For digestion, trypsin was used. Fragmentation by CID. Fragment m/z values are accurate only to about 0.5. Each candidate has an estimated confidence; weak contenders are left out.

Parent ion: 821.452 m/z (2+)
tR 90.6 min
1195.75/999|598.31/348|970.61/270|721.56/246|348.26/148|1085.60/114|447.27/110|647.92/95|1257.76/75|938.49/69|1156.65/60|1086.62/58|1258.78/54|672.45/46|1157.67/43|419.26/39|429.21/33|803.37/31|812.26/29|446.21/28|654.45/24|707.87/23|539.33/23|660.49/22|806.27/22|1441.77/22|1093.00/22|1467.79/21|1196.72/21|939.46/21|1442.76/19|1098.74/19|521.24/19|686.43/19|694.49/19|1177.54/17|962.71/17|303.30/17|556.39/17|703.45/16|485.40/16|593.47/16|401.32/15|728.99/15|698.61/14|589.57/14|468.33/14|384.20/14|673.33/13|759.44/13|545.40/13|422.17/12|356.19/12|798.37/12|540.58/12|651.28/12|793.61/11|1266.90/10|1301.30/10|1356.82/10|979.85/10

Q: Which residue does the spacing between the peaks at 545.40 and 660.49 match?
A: The two peaks differ by 115.09; this matches aspartate (D), residue mass 115.03.

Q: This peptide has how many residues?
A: The peptide is 15 residues long.

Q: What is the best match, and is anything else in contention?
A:
  TVFVPQPNVDSAVIR: 0.99

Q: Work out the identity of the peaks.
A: y11 (1195.75), y11^2+ (598.31), y9 (970.61), y13^2+ (721.56), b3 (348.26), b4 (447.27), y12^2+ (647.92), a11 (1156.65), b6 (672.45), a4 (419.26), b4-H2O (429.21), b6-H2O (654.45), y6 (660.49), y13 (1441.77), b14 (1467.79), y11 M+1 (1196.72), y13 M+1 (1442.76), b6 M+1 (673.33), y5 (545.40)